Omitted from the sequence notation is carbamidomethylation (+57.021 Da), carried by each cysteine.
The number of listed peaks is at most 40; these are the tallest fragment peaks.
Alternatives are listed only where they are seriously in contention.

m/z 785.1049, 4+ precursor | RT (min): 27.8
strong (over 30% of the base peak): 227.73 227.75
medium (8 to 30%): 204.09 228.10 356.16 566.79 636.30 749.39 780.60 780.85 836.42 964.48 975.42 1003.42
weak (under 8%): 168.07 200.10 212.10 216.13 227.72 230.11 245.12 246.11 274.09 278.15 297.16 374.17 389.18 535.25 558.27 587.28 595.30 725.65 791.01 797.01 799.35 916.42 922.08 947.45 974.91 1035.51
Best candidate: SGTQPSSCSSEVSKPDGAGEGPAQSLTEQMK (0.90)
Mods: only the fixed ones
Error: -0.6 ppm
Bonds covered: 11 of 30
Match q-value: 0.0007
Order taken from the database: S1-T3, P5-E20, E28-Q29, M30-K31
Fragment ions:
* 278.15 = y2 +MK
* 535.25 = y4 +EQ
* 636.30 = y5 +T
* 749.39 = y6 +L
* 836.42 = y7 +S
* 964.48 = y8 +Q
* 1035.51 = y9 +A
* 566.79 = y10(2+) +P
* 595.30 = y11(2+) +G
* 922.08 = y27(3+)
* 246.11 = b3 +SGT
* 374.17 = b4 +Q
* 974.91 = b20(2+)
* 1003.42 = b21(2+) +G
* 389.18 = y3-NH3
* 947.45 = y8-NH3
* 558.27 = y10-NH3(2+)
* 228.10 = b3-H2O
* 356.16 = b4-H2O
* 780.60 = parent-H2O(4+)
* 780.85 = parent-NH3(4+)
* 200.10 = internal AQ
* 212.10 = internal TQ-H2O
* 216.13 = internal SK
* 230.11 = internal TQ
* 297.16 = internal PAQ
* 975.42 = b20(2+) M+1

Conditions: Peptides were generated by digestion with trypsin. MS/MS fragmentation: HCD.